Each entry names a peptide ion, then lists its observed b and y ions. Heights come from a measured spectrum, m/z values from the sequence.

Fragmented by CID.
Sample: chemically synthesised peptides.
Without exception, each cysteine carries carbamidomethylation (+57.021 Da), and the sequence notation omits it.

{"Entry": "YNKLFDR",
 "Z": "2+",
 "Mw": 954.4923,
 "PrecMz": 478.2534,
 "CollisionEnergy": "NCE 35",
 "Mz": [175.119, 278.114, 290.146, 339.700, 396.722, 406.208, 437.214, 519.293, 550.298, 666.361, 678.393, 781.388, 792.436],
 "abundance": [250, 280, 70, 280, 310, 120, 649, 240, 999, 30, 749, 250, 50],
 "ann": ["y1", "b2", "y2", "y5++", "y6++", "b3", "y3", "b4", "y4", "b5", "y5", "b6", "y6"]}

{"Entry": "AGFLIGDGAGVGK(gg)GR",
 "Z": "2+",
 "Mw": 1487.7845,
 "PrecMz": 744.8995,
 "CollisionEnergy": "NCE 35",
 "Mz": [232.140, 276.134, 389.218, 474.278, 494.252, 502.302, 531.300, 550.794, 559.324, 607.336, 629.333, 630.368, 657.844, 674.351, 680.870, 687.390, 709.381, 731.372, 758.427, 802.409, 815.448, 859.431, 930.475, 958.499, 987.497, 1015.521, 1100.581, 1213.665, 1257.659, 1314.680],
 "abundance": [40, 120, 230, 180, 20, 150, 509, 80, 40, 100, 20, 110, 20, 120, 60, 500, 30, 20, 100, 90, 420, 40, 200, 130, 999, 20, 240, 10, 80, 20],
 "ann": ["y2", "b3", "b4", "y3", "y10++", "b5", "y4", "y11++", "b6", "y12++", "b13++", "y5", "b14++", "b7", "y13++", "y6", "y14++", "b8", "y7", "b9", "y8", "b10", "y9", "b11", "y10", "b12", "y11", "y12", "b13", "b14"]}

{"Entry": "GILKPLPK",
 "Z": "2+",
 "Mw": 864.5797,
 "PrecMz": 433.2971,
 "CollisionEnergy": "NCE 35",
 "Mz": [147.113, 171.113, 227.655, 244.166, 284.197, 291.702, 348.244, 357.250, 360.244, 404.786, 412.292, 454.302, 509.345, 582.397, 622.429, 695.481, 719.481],
 "abundance": [80, 210, 50, 500, 100, 10, 739, 30, 50, 170, 50, 769, 30, 549, 779, 999, 100],
 "ann": ["y1", "b2", "y4++", "y2", "b3", "y5++", "y6++", "y3", "b7++", "y7++", "b4", "y4", "b5", "y5", "b6", "y6", "b7"]}

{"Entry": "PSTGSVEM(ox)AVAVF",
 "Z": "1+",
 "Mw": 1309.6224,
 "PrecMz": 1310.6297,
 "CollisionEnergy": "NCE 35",
 "Mz": [529.262, 658.304, 782.375, 805.340, 876.377, 975.445, 1046.482, 1145.551, 1213.577],
 "abundance": [20, 50, 10, 40, 90, 240, 320, 999, 10],
 "ann": ["b6", "b7", "y7", "b8", "b9", "b10", "b11", "b12", "y12"]}

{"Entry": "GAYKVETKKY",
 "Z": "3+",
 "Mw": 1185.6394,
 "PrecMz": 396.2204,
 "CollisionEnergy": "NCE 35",
 "Mz": [129.066, 182.081, 270.163, 292.129, 310.176, 334.684, 375.195, 384.219, 420.224, 438.271, 439.243, 448.266, 503.290, 519.293, 529.798, 539.319, 565.316, 648.335, 668.361, 749.383, 767.430, 877.478],
 "abundance": [90, 20, 579, 60, 30, 30, 90, 250, 20, 40, 130, 180, 50, 40, 999, 40, 30, 160, 20, 20, 50, 10],
 "ann": ["b2", "y1", "y4++", "b3", "y2", "y5++", "b7++", "y6++", "b4", "y3", "b8++", "y7++", "b9++", "b5", "y8++", "y4", "y9++", "b6", "y5", "b7", "y6", "b8"]}

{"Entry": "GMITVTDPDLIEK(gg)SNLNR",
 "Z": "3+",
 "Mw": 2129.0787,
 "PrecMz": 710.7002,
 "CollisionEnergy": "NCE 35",
 "Mz": [289.162, 302.153, 402.246, 403.201, 423.233, 487.754, 502.269, 516.289, 544.296, 600.838, 603.317, 764.390, 815.397, 845.459, 864.450, 864.927, 914.974, 921.469, 971.516, 974.501, 978.491],
 "abundance": [10, 50, 10, 60, 10, 10, 120, 20, 10, 20, 70, 300, 999, 20, 340, 270, 639, 20, 120, 30, 10],
 "ann": ["y2", "b3", "y3", "b4", "y6++", "y7++", "b5", "y4", "y8++", "y9++", "b6", "y12++", "b8", "y6", "y14++", "b15++", "y15++", "b16++", "y16++", "y7", "b17++"]}

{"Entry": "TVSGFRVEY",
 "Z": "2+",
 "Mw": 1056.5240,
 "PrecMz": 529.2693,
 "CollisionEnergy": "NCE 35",
 "Mz": [182.081, 201.123, 288.155, 410.192, 429.211, 438.732, 566.293, 648.346, 713.362, 747.415, 770.383, 857.415, 876.457],
 "abundance": [70, 240, 30, 10, 90, 70, 40, 20, 30, 50, 70, 999, 160],
 "ann": ["y1", "b2", "b3", "y3", "y7++", "b8++", "y4", "b6", "y5", "b7", "y6", "y7", "b8"]}

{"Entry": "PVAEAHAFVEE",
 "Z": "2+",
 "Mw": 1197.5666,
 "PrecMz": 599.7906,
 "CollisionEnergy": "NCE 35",
 "Mz": [197.128, 268.166, 277.103, 303.156, 338.674, 376.171, 397.208, 412.208, 461.743, 468.245, 523.240, 526.264, 551.264, 605.304, 676.341, 731.336, 802.373, 823.410, 922.478, 931.416, 1002.453, 1051.521, 1101.521],
 "abundance": [50, 30, 90, 10, 40, 80, 40, 150, 200, 40, 60, 999, 40, 30, 120, 40, 60, 270, 599, 40, 320, 220, 20],
 "ann": ["b2", "b3", "y2", "b6++", "b7++", "y3", "b4", "b8++", "b9++", "b5", "y4", "b10++", "y10++", "b6", "b7", "y6", "y7", "b8", "b9", "y8", "y9", "b10", "y10"]}

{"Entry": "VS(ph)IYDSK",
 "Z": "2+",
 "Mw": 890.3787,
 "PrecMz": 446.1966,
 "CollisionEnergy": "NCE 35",
 "Mz": [147.113, 234.145, 267.074, 349.172, 380.158, 512.235, 543.221, 625.319, 658.248, 745.280, 792.318],
 "abundance": [20, 999, 80, 70, 20, 130, 30, 160, 629, 30, 80],
 "ann": ["y1", "y2", "b2", "y3", "b3", "y4", "b4", "y5", "b5", "b6", "y6"]}

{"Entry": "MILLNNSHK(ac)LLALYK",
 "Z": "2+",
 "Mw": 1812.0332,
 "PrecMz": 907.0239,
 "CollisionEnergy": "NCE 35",
 "Mz": [310.176, 358.216, 423.260, 471.300, 494.297, 514.319, 547.295, 557.835, 585.343, 603.837, 607.381, 614.856, 660.379, 671.878, 695.897, 699.386, 720.465, 728.420, 752.439, 784.962, 786.418, 833.971, 841.504, 890.571, 923.477, 1027.630, 1093.582, 1114.662, 1206.666, 1228.705, 1319.750, 1342.748, 1390.787, 1455.832, 1503.872, 1568.916, 1666.935],
 "abundance": [230, 150, 220, 50, 380, 30, 90, 30, 40, 180, 260, 40, 130, 180, 270, 40, 290, 559, 60, 999, 210, 50, 110, 290, 70, 629, 270, 370, 420, 420, 539, 639, 599, 180, 589, 90, 140],
 "ann": ["y2", "b3", "y3", "b4", "y4", "y8++", "b9++", "y9++", "b5", "b10++", "y5", "y10++", "b11++", "y11++", "b12++", "b6", "y6", "y12++", "b13++", "y13++", "b7", "b14++", "y14++", "y7", "b8", "y8", "b9", "y9", "b10", "y10", "b11", "y11", "b12", "y12", "b13", "y13", "b14"]}